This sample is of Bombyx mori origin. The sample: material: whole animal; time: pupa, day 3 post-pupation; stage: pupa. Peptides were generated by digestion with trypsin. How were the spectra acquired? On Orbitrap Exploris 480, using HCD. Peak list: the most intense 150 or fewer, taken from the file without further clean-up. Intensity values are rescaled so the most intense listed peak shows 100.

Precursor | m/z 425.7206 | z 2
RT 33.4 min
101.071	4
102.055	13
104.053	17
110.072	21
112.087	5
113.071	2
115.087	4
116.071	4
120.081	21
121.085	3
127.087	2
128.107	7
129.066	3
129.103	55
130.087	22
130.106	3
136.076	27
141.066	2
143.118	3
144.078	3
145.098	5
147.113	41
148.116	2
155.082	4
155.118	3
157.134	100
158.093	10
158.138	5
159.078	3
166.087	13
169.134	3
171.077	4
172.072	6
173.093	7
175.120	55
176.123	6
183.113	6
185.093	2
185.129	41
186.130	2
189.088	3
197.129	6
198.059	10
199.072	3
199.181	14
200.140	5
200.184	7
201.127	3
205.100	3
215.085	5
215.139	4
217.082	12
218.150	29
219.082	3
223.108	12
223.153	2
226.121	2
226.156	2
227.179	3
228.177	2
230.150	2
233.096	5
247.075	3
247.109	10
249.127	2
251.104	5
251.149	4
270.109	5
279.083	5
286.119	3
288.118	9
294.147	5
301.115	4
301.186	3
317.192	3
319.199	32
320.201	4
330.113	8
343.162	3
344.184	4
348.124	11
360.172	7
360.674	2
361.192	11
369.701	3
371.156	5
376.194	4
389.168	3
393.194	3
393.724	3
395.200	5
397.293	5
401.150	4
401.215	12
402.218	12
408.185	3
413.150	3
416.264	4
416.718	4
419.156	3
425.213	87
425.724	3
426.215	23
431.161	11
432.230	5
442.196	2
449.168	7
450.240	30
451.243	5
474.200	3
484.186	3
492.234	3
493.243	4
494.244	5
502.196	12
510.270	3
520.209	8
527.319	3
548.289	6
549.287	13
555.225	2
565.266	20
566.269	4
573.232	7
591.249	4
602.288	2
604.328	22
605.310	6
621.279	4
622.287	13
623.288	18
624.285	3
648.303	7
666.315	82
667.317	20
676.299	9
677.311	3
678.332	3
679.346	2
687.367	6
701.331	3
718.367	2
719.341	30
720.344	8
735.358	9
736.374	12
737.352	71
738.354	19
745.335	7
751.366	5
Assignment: LATDMTAK
Confidence: 99%
Precursor error: +0.1 ppm; Share of listed intensity explained: 50%; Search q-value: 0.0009; Observed mass: 849.427 Da
Matched peaks: 147.113 (y1), 218.150 (y2), 319.199 (y3), 450.240 (y4), 565.266 (y5), 666.315 (y6), 737.352 (y7), 185.129 (b2), 129.103 (y1-H2O), 130.087 (y1-NH3), 200.140 (y2-H2O), 301.186 (y3-H2O), 432.230 (y4-H2O), 648.303 (y6-H2O), 719.341 (y7-H2O), 360.172 (y7-H2O²⁺), 157.134 (a2), 416.718 (p-H2O²⁺), 425.724 (p²⁺), 145.098 (int(AT-CO)), 155.082 (int(AT-H2O)), 173.093 (int(AT)), 189.088 (int(TD-CO)), 199.072 (int(TD-H2O)), 205.100 (int(MT-CO)), 215.085 (int(MT-H2O)), 217.082 (int(TD)), 219.082 (int(DM-CO)), 233.096 (int(MT)), 247.075 (int(DM)), 270.109 (int(ATD-H2O)), 288.118 (int(ATD)), 330.113 (int(TDM-H2O)), 348.124 (int(TDM)), 449.168 (int(TDMT)), 104.053 (immonium M), 130.106 (y1-H2O 13C), 148.116 (y1 13C), 158.138 (a2 13C), 186.130 (b2 13C), 320.201 (y3 13C), 360.674 (y7-H2O²⁺ 13C), 451.243 (y4 13C), 566.269 (y5 13C), 667.317 (y6 13C), 720.344 (y7-H2O 13C), 738.354 (y7 13C)